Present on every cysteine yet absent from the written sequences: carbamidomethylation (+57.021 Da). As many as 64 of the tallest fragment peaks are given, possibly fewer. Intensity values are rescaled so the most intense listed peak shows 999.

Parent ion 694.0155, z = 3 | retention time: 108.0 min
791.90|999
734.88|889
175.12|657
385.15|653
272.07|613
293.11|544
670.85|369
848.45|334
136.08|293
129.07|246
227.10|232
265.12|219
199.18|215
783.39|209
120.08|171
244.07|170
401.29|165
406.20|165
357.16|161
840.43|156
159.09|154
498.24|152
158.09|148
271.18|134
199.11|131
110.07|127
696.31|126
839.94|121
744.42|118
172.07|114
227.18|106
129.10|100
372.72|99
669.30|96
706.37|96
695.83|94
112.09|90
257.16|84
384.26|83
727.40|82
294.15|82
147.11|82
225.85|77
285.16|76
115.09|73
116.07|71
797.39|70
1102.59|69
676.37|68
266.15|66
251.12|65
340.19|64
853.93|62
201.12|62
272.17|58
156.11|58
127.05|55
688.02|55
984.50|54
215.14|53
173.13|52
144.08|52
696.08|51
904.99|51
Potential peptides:
1. [-17.0265]-QCLLNGAPELAADWLNRR: 90%
Modifications: cyclisation to pyroglutamate on the N-terminus; Molecular formula: C90H142N28O27S; Error: -3.5 ppm; Intensity explained: 69%; Backbone bonds with an ion: 8 of 17; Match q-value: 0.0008; Source protein: Chromatin-remodeling ATPase INO80 (INO80, Q9ULG1); Residues: 1048-1065; Organism: Homo sapiens; Neutral mass: 2079.025 Da; Order taken from the database: Q1-C2, P8-D13, W14-R17
Peak identities: 175.12 -> y1; 744.42 -> y5; 372.72 -> y5++; 670.85 -> y11++; 706.37 -> y12++; 734.88 -> y13++; 791.90 -> y14++; 848.45 -> y15++; 904.99 -> y16++; 272.07 -> b2; 385.15 -> b3; 498.24 -> b4; 669.30 -> b6; 158.09 -> y1-NH3; 727.40 -> y5-NH3; 984.50 -> y8-NH3; 783.39 -> y14-NH3++; 839.94 -> y15-NH3++; 244.07 -> a2; 357.16 -> a3; 688.02 -> p-H2O+++; 129.07 -> int(GA); 144.08 -> int(NG-CO); 172.07 -> int(NG); 199.11 -> int(PE-CO); 199.18 -> int(LL-CO); 227.10 -> int(PE); 227.18 -> int(LL); 285.16 -> int(LNG); 340.19 -> int(PEL); 112.09 -> Imm-R-NH3; 159.09 -> Imm-W; 840.43 -> y15-NH3++ iso1

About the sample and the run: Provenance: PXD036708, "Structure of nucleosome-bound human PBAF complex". Origin (species): Homo sapiens. Recorded for this sample: strain: Expi293F; material: purified recombinant PBAF complex bound to acetylated nucleosome; treatment: DSS cross-linking with ADP-BeF3. For digestion, trypsin was used. Which instrument and fragmentation? Q Exactive and HCD.